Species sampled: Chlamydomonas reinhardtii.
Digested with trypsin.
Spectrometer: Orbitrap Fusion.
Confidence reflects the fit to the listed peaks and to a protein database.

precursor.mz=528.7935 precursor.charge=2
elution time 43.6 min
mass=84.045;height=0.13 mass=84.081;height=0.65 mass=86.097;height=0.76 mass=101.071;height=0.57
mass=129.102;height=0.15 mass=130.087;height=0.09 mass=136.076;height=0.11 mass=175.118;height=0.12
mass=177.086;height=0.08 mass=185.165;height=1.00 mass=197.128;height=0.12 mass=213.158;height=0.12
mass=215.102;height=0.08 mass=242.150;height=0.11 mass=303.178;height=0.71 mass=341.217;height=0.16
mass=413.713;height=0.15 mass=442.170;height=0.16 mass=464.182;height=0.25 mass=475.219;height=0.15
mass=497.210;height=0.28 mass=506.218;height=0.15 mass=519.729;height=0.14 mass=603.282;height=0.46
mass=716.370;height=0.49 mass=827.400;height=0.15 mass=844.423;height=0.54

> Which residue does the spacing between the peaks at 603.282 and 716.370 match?
A residue mass of 113.084, that of leucine or isoleucine (L/I), matches the observed gap of 113.088.

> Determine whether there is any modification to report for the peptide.
No reportable modification.

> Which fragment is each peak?
- 175.12: y1+ +R
- 303.18: y2+ +Q
- 475.22: y4+ +GD
- 603.28: y5+ +Q
- 716.37: y6+ +L
- 844.42: y7+ +Q
- 213.16: b2+ +VI
- 341.22: b3+ +Q
- 827.40: y7-NH3+
- 413.71: y7-H2O++
- 185.17: a2+
- 242.15: int. IQ
- 84.05: Imm-Q-NH3
- 86.10: Imm-L/I
- 101.07: Imm-Q

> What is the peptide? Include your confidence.
VIQLQGDQR
Assignment confidence: 99%
Other candidates: none

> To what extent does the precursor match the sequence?
Against the calculated m/z of 528.7935, the error is +0.1 ppm.